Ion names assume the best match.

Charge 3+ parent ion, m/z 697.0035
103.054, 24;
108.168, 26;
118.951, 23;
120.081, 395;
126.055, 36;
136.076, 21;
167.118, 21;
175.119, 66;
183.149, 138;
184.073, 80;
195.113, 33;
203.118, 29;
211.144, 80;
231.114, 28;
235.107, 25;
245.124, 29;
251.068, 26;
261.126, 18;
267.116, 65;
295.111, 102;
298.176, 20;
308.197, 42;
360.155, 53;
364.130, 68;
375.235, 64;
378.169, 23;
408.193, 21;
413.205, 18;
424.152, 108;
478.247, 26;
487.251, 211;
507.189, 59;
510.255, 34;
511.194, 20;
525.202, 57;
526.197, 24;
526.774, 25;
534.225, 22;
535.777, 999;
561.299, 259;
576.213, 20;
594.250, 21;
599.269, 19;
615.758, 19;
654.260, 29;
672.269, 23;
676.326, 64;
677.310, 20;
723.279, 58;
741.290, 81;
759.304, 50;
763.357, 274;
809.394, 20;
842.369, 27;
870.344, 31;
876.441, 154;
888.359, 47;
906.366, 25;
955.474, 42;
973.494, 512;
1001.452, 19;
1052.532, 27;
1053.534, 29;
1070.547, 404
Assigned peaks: 535.777: y10^2, 973.494: y9, 1070.547: y10, 120.081: F immonium, 763.357: y7, 561.299: y5, 487.251: y9^2, 876.441: y8, 183.149: int. LP-CO, 424.152: b3, 295.111: b2, 741.290: b6-H2O, 211.144: int. LP, 175.119: y1, 267.116: a2, 676.326: y6, 375.235: y3, 507.189: b4-H2O, 525.202: b4, 360.155: b3-CH4SO, 759.304: b6, 888.359: b7-H2O, 308.197: int. LPP, 510.255: int. PPLSD, 195.113: int. PP, 1053.534: y10-H2O iso1, 654.260: b5-H2O, 245.124: y2-NH3, 231.114: b2-CH4SO, 842.369: b7-CH4SO, 1052.532: y10-H2O, 478.247: y9-H2O^2, 906.366: b7, 235.107: int. FS, 526.774: y10-H2O^2, 378.169: int. FET, 672.269: b5, 167.118: int. PP-CO, 298.176: int. PLS, 1001.452: b8-H2O, 599.269: int. PLSDGE, 413.205: int. PLSD
Leading candidate: M(+15.99)FETFSFLPPLSDGEISR
Match probability: 0.99
Molecular formula: C95H141N21O30S; Mass error: +0.6 ppm; From protein: Ribulose bisphosphate carboxylase small subunit, chloroplastic (RBCS, A0A9D4TMP7); Residues: 50-67; Protein's organism: Chlorella vulgaris; Measured neutral mass: 2087.989 Da; Order not shown by the fragments: M1-F2, G14-E15, I16-S17

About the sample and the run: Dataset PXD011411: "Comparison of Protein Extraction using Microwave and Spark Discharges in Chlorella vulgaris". The biological material was derived from Chlorella vulgaris. Sample conditions: material: whole cells; treatment: spark discharge; extract: pellet; time: directly processed. Peptides were produced with trypsin as the protease. Instrument: Q Exactive; fragmentation: HCD.